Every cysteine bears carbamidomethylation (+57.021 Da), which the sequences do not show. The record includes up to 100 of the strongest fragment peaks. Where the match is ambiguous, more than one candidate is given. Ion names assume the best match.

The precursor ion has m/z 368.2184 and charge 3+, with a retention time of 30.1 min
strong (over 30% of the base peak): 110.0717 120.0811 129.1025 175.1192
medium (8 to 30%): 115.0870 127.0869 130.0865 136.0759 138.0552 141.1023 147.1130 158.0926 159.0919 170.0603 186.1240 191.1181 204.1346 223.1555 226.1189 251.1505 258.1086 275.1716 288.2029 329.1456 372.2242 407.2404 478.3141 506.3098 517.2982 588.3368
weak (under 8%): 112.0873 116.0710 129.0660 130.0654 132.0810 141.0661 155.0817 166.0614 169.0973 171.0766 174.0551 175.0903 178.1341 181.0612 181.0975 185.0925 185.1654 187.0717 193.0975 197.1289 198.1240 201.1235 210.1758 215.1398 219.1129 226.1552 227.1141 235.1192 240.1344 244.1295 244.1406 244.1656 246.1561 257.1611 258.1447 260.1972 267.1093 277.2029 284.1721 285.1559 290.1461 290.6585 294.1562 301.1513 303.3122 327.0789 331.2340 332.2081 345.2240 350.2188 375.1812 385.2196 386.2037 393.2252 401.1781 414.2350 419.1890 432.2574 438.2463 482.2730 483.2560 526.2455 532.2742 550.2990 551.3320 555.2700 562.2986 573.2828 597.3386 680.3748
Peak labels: 110.0717 -> Imm-H; 129.1025 -> y1-H2O; 130.0865 -> y1-NH3; 147.1130 -> y1; 186.1240 -> y2-H2O; 204.1346 -> y2; 223.1555 -> a2; 226.1189 -> internal PAG; 251.1505 -> b2; 257.1611 -> y3-H2O; 258.1447 -> y3-NH3; 275.1716 -> y3; 290.6585 -> y6-NH3^2; 332.2081 -> b3-H2O; 350.2188 -> b3; 372.2242 -> y4; 407.2404 -> b4; 478.3141 -> a5; 483.2560 -> y5-NH3; 506.3098 -> b5; 597.3386 -> y6
Interpretation: HLVGVPQPAGK, 99%
Mods: none; Precursor error: +3.5 ppm; Intensity explained: 38%; Bond coverage: 8 of 10; Neutral mass: 1101.633 Da; Order not shown by the fragments: H1-L2, P6-Q7
Probable second peptide in the scan: SRMPTLEDR (3+, m/z 368.86): 175.1192 -> y1; 244.1406 -> b2; 290.1461 -> y2; 375.1812 -> b3; 419.1890 -> y3; 532.2742 -> y4; 573.2828 -> b5

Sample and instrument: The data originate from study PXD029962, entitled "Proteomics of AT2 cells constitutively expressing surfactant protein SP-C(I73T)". The analysed material came from Mus musculus. Sample details: strain: C57BL/6J; material: isolated lung alveolar type 2 cells; genotype: wild type (WT/CreERT). Digestion enzyme: trypsin. MS instrument: Q Exactive HF | fragmentation: HCD.